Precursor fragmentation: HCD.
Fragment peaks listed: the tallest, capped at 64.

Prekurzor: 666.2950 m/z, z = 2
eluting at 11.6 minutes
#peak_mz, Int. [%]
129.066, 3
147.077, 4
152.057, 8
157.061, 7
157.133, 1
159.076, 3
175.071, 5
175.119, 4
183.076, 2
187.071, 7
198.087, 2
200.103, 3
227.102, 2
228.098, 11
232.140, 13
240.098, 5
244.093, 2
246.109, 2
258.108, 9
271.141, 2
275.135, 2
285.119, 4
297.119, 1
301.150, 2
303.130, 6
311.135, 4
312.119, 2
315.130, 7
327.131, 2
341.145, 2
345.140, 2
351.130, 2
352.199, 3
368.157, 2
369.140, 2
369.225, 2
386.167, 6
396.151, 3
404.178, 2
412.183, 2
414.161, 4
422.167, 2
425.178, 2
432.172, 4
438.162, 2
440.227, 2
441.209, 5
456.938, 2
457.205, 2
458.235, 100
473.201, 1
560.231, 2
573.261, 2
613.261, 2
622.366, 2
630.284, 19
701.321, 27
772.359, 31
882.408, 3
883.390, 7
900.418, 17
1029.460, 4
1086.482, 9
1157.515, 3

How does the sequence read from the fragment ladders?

The precursor at m/z 666.2950 with charge 2+ has a neutral mass of 1330.575 Da.

With water plus a proton (19.018) as the starting point, the y ladder from the C-terminus reads:
y1 175.119: +156.101 = R
y2 232.140: +57.021 = G
y4 458.235: +226.095 = a gap that could be E + P
y5 573.261: +115.026 = D
y6 630.284: +57.023 = G
y7 701.321: +71.037 = A
y8 772.359: +71.038 = A
y9 900.418: +128.059 = Q
y10 1029.460: +129.042 = E
y11 1086.482: +57.022 = G
y12 1157.515: +71.033 = A
From the last y ion up to MH+: 174.07 = a gap consistent with S + S

b ladder, read from the N-terminal end, beginning with a proton (1.007):
b2 175.071: +174.064 = a gap consistent with S + S
b3 246.109: +71.038 = A
b4 303.130: +57.021 = G
b5 432.172: +129.042 = E
b6 560.231: +128.059 = Q

These singly charged ions give only part of the sequence: [gap 174.064]AGEQAAGD[gap 226.095]GR.

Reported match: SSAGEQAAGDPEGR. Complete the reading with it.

The gap of 174.064 is SS, calculated 174.064.
The gap of 226.095 is PE, calculated 226.095.
Total: 1330.575 Da calculated, 1330.575 Da from the precursor.

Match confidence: firm, 99%
Identified fragments: y4 (458.24), y8 (772.36), y7 (701.32), y6 (630.28), y9 (900.42), y2 (232.14), b3-H2O (228.10), y11 (1086.48), internal EQ (258.11), internal GE (187.07), b2-H2O (157.06), y9-NH3 (883.39), internal GEQ (315.13), b4 (303.13), internal AGEQ (386.17), y4-NH3 (441.21), internal EQ-H2O (240.10), b2 (175.07), b5 (432.17), y10 (1029.46), a2 (147.08), b5-H2O (414.16), b4-H2O (285.12), y1 (175.12), internal AG (129.07), internal SA (159.08), y12 (1157.52), internal QA (200.10), y9-H2O (882.41), y5 (573.26), internal AGD (244.09), b6 (560.23), a5 (404.18), internal SAGE (345.14), a4 (275.14), b3 (246.11), internal PE (227.10), b7-H2O (613.26), internal AGDP (341.15), internal QAA (271.14), y4-H2O (440.23), internal GEQ-H2O (297.12)